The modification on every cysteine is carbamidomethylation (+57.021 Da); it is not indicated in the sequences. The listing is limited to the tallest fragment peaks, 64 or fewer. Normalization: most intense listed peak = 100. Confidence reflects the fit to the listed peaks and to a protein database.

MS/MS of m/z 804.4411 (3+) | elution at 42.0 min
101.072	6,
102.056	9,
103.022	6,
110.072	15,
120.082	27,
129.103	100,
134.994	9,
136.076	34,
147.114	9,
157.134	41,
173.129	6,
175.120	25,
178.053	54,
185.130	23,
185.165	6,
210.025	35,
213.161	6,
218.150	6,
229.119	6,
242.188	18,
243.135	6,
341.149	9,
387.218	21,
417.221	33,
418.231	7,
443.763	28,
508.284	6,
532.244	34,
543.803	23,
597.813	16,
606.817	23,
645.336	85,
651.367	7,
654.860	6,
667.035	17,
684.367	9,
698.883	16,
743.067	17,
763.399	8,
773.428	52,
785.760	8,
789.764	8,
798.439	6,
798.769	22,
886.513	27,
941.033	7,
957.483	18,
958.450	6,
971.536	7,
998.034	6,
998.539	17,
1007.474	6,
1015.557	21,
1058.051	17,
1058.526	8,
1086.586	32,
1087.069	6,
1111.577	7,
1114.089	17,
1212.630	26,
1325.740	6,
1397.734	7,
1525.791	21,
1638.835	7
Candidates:
1. ALIDALRDNETLAELKIDNQR, probability 99%
Molecular formula: C102H175N31O36; Error: +8.2 ppm; Protein: Tropomodulin-3 (TMOD3, Q9NYL9); Residues: 274-294; Observed mass: 2410.301 Da
Interpreted peaks:
imm. Q 101.072
imm. E 102.056
a2 157.134
y1 175.120
b2 185.130
internal ID 229.119
internal LK 242.188
internal EL 243.135
y6^2 387.218
y3 417.221
y7^2 443.763
y8^2 508.284
y4 532.244
y9^2 543.803
b11-H2O^2 597.813
b11^2 606.817
y5 645.336
b13^2 698.883
y19^3 743.067
b14^2 763.399
y6 773.428
prec-H2O^3 798.439
prec-NH3^3 798.769
y7 886.513
b18^2 998.034
y8-NH3 998.539
y8 1015.557
y9 1086.586
b10 1111.577
y19^2 1114.089
b11 1212.630
b14 1525.791

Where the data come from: Biological source: Homo sapiens. Conditions of this sample: strain: HUVEC; material: endothelial cell lysate immunoprecipitate; treatment: VEGF; time: 60 min; extract: control IP (mouse IgG); method: nanoLC-MS/MS Q Exactive, label-free DDA. Which fragmentation method? HCD.